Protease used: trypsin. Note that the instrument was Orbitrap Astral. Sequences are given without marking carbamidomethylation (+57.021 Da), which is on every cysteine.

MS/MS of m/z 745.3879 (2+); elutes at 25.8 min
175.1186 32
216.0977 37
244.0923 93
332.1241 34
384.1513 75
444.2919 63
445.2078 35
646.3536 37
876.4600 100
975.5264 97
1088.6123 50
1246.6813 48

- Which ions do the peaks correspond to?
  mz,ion
175.1186,y1
216.0977,a2
244.0923,b2
384.1513,b4-H2O
444.2919,y4
646.3536,y6
876.4600,y8
975.5264,y9
1088.6123,y10
1246.6813,y12

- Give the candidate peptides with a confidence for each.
  1. NEGTIVMVSDGIVR	very high

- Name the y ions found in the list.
  y1, y4, y6, y8, y9, y10 and y12.